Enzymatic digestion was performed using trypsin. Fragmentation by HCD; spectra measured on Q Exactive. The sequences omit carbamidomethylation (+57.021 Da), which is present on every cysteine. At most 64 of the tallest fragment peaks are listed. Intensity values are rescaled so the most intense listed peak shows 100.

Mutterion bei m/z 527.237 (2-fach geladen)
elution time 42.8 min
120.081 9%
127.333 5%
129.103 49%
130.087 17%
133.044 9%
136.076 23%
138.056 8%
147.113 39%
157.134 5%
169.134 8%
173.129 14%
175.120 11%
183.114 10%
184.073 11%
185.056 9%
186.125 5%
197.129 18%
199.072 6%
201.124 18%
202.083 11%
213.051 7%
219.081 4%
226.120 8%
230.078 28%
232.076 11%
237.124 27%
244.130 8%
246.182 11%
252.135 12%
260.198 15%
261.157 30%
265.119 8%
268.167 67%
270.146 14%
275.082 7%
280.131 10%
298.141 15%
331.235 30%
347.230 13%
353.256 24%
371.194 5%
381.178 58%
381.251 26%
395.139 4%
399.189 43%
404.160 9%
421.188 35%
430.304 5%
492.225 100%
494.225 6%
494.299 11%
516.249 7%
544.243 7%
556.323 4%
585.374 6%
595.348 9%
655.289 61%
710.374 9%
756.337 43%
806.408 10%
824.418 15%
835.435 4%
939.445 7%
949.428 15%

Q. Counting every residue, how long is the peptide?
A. 9 residues in total.

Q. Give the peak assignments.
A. 129.103: y1-H2O+; 130.087: y1-NH3+; 133.044: imm(C(cam)); 136.076: imm(Y); 147.113: y1+; 173.129: internal-VT-CO; 183.114: internal-VT-H2O; 199.072: b2+; 201.124: internal-VT; 232.076: internal-AC; 237.124: internal-TY-CO; 244.130: y2-NH3+; 261.157: y2+; 265.119: internal-TY; 270.146: a3+; 275.082: internal-CN; 280.131: b3-H2O+; 298.141: b3+; 371.194: a4+; 381.178: b4-H2O+; 395.139: internal-YAC; 399.189: b4+; 404.160: y3-NH3+; 421.188: y3+; 492.225: y4+; 544.243: b5-H2O+; 655.289: y5+; 756.337: y6+

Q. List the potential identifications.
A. [Gln->pyro-Glu]-QSVTYACNK
Confidence: almost certain

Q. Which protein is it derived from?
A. Complement decay-accelerating factor (CD55, P08174), residues 247 to 255.

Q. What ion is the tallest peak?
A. The signal at m/z 492.225 corresponds to y4+, namely the last 4 residues (ACNK), charge 1+.

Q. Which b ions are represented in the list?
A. b2, b3 and b4.

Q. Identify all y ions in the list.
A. y1, y2, y3, y4, y5 and y6.